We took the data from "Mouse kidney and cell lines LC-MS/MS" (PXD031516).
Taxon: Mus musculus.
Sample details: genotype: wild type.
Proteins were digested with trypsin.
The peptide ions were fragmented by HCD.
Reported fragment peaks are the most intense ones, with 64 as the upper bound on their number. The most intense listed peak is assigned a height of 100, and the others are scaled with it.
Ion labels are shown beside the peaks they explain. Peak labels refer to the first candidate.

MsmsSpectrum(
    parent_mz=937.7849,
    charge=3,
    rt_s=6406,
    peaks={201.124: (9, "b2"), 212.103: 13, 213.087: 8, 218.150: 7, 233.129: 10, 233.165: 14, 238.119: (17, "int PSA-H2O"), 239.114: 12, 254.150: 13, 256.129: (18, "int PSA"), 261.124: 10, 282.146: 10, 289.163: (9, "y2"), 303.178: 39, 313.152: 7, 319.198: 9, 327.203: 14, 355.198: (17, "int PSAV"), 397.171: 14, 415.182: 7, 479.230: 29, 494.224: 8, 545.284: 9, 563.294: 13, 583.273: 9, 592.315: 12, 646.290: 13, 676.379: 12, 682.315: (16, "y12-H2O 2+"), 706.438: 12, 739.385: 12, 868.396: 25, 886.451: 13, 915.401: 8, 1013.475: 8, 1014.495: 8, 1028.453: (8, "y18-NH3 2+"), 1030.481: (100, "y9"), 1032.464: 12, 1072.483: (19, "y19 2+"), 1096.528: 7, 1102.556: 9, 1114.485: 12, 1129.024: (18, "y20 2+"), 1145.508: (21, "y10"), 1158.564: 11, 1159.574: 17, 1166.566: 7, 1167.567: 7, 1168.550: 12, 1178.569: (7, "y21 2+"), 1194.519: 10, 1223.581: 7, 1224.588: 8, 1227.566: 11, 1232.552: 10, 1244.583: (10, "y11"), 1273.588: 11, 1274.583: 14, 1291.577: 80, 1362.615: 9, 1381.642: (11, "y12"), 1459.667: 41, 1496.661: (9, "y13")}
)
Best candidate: LSPSAVLAQDFSVDHVDPGEETVENR
Confidence in the match: probable
Could also be: n/a
Formula: C120H187N33O45 | Monoisotopic mass: 2810.3359 Da | Intensity explained: 30% | Backbone bonds with an ion: 10 of 25 | Species: Mus musculus | Residues whose order the peaks leave open: L1-S2, P3-A5, A8-V13, P18-E24, N25-R26
Probably co-isolated: EGIDPAPYYWYTDQR/2 at m/z 937.42, with 303.178 -> y2 | 415.182 -> b4 | 583.273 -> b6 | 868.396 -> y6 | 1194.519 -> y8 | 1291.577 -> y9 | 1362.615 -> y10 | 1459.667 -> y11